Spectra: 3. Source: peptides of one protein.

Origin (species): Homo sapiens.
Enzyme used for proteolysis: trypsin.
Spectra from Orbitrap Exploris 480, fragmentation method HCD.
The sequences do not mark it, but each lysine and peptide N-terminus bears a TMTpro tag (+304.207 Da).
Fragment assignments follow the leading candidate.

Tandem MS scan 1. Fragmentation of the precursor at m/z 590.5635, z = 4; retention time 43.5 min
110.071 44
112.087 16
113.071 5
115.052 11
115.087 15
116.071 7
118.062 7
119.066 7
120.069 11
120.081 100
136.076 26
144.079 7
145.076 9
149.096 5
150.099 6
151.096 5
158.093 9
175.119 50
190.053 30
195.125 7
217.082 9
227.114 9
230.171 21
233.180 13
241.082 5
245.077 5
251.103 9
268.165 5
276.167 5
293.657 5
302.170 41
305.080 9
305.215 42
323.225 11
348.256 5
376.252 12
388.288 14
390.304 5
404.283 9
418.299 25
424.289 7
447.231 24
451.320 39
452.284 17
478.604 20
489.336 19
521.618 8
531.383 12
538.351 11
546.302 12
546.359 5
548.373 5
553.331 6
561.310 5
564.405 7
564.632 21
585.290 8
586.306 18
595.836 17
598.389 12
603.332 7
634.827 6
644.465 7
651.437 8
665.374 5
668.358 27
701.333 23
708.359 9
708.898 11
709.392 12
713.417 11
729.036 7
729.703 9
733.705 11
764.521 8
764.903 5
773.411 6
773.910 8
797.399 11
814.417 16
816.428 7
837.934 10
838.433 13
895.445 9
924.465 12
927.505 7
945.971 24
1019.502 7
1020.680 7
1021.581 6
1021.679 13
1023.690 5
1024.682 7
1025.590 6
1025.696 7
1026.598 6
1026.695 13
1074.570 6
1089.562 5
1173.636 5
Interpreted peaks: 175.119 y(1) +R | 276.167 y(2) +T | 447.231 y(4) +GN | 603.332 y(5) +R | 302.170 y(5)++ | 546.302 y(9)++ | 595.836 y(10)++ +V | 478.604 y(12)+++ +SR | 521.618 y(13)+++ +E | 564.632 y(14)+++ +E | 452.284 b(1) +F | 553.331 b(2) +T | 668.358 b(3) +D | 797.399 b(4) +E | 585.290 b(7)++ +ESR | 634.827 b(8)++ +V | 708.359 b(9)++ +F | 764.903 b(10)++ +L | 158.093 y(1)-NH3 | 293.657 y(5)-NH3++ | 701.333 y(6)-NH3 | 814.417 y(7)-NH3 | 927.505 y(8)-NH3 | 1074.570 y(9)-NH3 | 1173.636 y(10)-NH3 | 665.374 y(11)-NH3++ | 773.411 y(13)-NH3++ | 837.934 y(14)-NH3++ | 895.445 y(15)-NH3++ | 945.971 y(16)-NH3++ | 424.289 a(1) | 586.306 parent-NH3++++ | 217.082 internal TD | 245.077 internal DE | 112.087 immonium R-NH3 | 120.081 immonium F | 305.215 intact tag | 773.910 y(13)-NH3++ iso1 | 838.433 y(14)-NH3++ iso1
Top candidate: FTDEESRVFLLDRGNTR [99%]

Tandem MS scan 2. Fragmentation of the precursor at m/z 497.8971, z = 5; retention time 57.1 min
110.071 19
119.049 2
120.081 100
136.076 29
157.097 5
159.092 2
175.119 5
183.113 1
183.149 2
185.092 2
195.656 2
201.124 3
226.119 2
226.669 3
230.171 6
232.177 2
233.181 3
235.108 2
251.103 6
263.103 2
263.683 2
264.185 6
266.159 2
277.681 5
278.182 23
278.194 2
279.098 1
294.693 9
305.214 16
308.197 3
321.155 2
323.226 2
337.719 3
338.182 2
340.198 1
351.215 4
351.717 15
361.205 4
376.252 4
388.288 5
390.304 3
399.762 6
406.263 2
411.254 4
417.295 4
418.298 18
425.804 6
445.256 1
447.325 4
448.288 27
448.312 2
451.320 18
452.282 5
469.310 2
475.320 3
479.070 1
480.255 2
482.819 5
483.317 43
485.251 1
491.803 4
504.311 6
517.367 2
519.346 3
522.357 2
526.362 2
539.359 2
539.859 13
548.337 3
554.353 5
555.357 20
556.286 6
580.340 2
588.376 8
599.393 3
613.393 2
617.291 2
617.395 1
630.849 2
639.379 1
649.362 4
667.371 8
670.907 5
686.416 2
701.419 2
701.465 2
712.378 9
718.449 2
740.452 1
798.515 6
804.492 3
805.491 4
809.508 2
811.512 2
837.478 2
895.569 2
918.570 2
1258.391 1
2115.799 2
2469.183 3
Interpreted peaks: 451.320 y(1) +K | 588.376 y(2) +H | 294.693 y(2)++ | 701.465 y(3) +L | 798.515 y(4) +P | 399.762 y(4)++ | 895.569 y(5) +P | 448.288 y(5)++ | 491.803 y(6)++ +S | 630.849 y(8)++ +DY | 418.298 b(1) +L | 425.804 b(2)++ +K | 483.317 b(3)++ +D | 539.859 b(4)++ +L | 613.393 b(5)++ +F | 670.907 b(6)++ +D | 417.295 b(2)-NH3++ | 390.304 a(1) | 157.097 internal SP-CO | 185.092 internal SP | 235.108 internal FD-CO | 251.103 internal YS | 263.103 internal FD | 279.098 internal DY | 308.197 internal PPL | 445.256 internal PPLH | 548.337 internal KD | 110.071 immonium H | 120.081 immonium F | 136.076 immonium Y | 305.214 intact tag
Top candidate: LKDLFDYSPPLHK [99%]

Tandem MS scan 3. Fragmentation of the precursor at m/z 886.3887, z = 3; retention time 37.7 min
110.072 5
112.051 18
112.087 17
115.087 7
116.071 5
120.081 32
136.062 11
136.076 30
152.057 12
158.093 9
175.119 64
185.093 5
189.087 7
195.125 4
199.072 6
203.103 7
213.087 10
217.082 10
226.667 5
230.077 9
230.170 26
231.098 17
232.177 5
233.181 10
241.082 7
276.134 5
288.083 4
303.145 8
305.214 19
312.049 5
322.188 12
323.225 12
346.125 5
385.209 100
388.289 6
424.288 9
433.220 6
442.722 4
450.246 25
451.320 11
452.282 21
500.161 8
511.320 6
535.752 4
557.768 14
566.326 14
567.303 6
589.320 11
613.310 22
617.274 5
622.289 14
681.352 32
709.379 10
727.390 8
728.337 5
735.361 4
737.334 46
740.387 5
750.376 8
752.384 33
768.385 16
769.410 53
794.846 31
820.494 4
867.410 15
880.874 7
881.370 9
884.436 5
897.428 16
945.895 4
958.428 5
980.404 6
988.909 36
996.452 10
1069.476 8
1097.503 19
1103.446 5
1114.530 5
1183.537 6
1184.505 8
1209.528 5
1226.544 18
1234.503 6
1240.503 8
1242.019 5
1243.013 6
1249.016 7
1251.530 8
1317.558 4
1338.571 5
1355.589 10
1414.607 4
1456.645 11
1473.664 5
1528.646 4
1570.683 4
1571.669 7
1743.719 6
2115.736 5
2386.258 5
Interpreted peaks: 175.119 y(1) +R | 322.188 y(2) +F | 450.246 y(3) +Q | 769.410 y(5) +YR | 385.209 y(5)++ | 884.436 y(6) +D | 442.722 y(6)++ | 1114.530 y(8) +TE | 557.768 y(8)++ | 622.289 y(9)++ +E | 1473.664 y(11) +TE | 737.334 y(11)++ | 794.846 y(12)++ +D | 880.874 y(14)++ +GD | 988.909 y(16)++ +SE | 1103.446 y(18)++ +ND | 452.282 b(1) +F | 566.326 b(2) +N | 681.352 b(3) +D | 768.385 b(4) +S | 897.428 b(5) +E | 1069.476 b(7) +GD | 1184.505 b(8) +D | 1242.019 b(18)++ | 158.093 y(1)-NH3 | 433.220 y(3)-NH3 | 589.320 y(4)-NH3 | 752.384 y(5)-NH3 | 867.410 y(6)-NH3 | 996.452 y(7)-NH3 | 1097.503 y(8)-NH3 | 1226.544 y(9)-NH3 | 1355.589 y(10)-NH3 | 1456.645 y(11)-NH3 | 1570.683 y(12)-H2O | 1571.669 y(12)-NH3 | 1743.719 y(14)-NH3 | 980.404 y(16)-NH3++ | 750.376 b(4)-H2O | 424.288 a(1) | 740.387 a(4) | 189.087 internal SE-CO | 199.072 internal SE-H2O | 203.103 internal TE-CO | 213.087 internal TE-H2O | 217.082 internal SE | 230.077 internal ND | 231.098 internal TE | 276.134 internal QF | 288.083 internal GDD | 346.125 internal DTE | 112.087 immonium R-NH3 | 120.081 immonium F | 136.076 immonium Y | 305.214 intact tag | 881.370 y(14)++ iso1
Top candidate: FNDSEGDDTEETEDYRQFR [99%]

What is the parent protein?
Bcl-2-associated transcription factor 1 (BCLAF1, Q9NYF8).

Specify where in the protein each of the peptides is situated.
FTDEESRVFLLDRGNTR (340-356), FNDSEGDDTEETEDYRQFR (394-412), LKDLFDYSPPLHK (505-517).

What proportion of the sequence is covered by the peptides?
Coverage: 49 of 920 residues, 5%.